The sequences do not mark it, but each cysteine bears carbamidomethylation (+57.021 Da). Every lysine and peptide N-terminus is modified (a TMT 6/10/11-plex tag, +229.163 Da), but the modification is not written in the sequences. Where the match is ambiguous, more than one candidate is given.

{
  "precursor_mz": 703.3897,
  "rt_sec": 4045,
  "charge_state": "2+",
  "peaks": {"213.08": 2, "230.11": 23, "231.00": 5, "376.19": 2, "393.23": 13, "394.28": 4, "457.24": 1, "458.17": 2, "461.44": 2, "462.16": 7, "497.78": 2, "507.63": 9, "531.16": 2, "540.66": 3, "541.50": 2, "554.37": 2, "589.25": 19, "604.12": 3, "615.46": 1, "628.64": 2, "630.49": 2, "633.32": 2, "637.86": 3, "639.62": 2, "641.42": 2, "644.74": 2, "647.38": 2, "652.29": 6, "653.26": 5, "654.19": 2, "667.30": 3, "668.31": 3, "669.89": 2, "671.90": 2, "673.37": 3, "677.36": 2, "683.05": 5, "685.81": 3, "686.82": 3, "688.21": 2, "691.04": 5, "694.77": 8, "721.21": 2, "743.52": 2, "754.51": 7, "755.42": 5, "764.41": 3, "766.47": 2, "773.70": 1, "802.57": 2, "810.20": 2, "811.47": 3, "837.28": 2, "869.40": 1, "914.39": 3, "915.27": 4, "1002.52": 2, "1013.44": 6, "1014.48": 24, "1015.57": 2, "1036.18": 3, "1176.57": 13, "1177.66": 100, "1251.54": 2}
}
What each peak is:
213.08  y2-NH3
230.11  y2
393.23  y3
394.28  y3 isotope
652.29  y5
754.51  b5
914.39  b6
1176.57  b8
Rank 1: QVLALCVYPN
Conf.: very high, 99%
Modified residues: only the fixed ones | Error: +0.7 ppm | Cleavages seen: 4 of 9 | Source protein: Alanine aminotransferase 1 (Gpt, Q8QZR5) | Location: 84-93 | Protein's organism: Mus musculus | Precursor neutral mass: 1404.765 Da | Specificity: one end was not made by the enzyme | Order not fixed by the main ion series: Q1-L5, P9-N10

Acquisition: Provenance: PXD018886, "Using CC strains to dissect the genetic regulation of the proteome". The sample was taken from Mus musculus. Conditions of this sample: material: liver; strain: Collaborative Cross inbred strains (mixed); mixed: 10 Collaborative Cross mice of both sexes plus pooled reference channel. The protease here was trypsin. These are CID spectra acquired on Orbitrap Fusion Lumos. Fragment tolerance: 0.5 m/z.